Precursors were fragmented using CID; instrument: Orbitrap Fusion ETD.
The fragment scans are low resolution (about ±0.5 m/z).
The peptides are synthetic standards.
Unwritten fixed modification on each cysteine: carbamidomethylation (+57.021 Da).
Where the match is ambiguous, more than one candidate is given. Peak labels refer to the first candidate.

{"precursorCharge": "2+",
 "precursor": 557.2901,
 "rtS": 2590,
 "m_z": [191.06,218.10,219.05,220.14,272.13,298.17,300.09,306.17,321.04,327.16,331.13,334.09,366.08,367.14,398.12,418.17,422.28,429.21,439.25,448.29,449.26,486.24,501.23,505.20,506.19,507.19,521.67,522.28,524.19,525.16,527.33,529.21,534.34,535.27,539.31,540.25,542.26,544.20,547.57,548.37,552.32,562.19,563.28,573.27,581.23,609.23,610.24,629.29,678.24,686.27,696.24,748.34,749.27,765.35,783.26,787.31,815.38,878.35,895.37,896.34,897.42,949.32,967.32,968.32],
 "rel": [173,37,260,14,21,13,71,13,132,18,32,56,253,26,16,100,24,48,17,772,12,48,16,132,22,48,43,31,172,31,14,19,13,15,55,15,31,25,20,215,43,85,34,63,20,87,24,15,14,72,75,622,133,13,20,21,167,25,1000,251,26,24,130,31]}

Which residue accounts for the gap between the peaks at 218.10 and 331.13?
The interval measures 113.03 and matches leucine or isoleucine (L/I), residue mass 113.08.

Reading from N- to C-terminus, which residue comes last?
K, that is, lysine.

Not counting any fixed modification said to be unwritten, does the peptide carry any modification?
No, there is none to report.

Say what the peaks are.
a2 191.06, y2 218.10, b2 219.05, y3 331.13, b3 366.08, b3 isotope 367.14, y4 418.17, y8²⁺ 448.29, y5 505.20, y5 isotope 506.19, y9²⁺ 521.67, a4 524.19, y6-H2O 544.20, p-H2O²⁺ 548.37, b4 552.32, y6 562.19, y6 isotope 563.28, a5 581.23, b5 609.23, b5 isotope 610.24, b6-H2O 678.24, b6 696.24, y7 748.34, y7 isotope 749.27, b7 783.26, y8 895.37, b9-H2O 949.32, b9 967.32, b9 isotope 968.32

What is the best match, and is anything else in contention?
AFFWGSSLAK [99%]

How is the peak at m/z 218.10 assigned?
You are looking at y2 at m/z 218.10, which corresponds to the last 2 residues (AK), charge 1+.

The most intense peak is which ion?
The peak at m/z 895.37 is y8: the last 8 residues (FWGSSLAK), charge 1+.

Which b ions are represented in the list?
b2, b3, b4, b5, b6, b7 and b9.

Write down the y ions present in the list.
y2, y3, y4, y5, y6, y7, y8 and y9.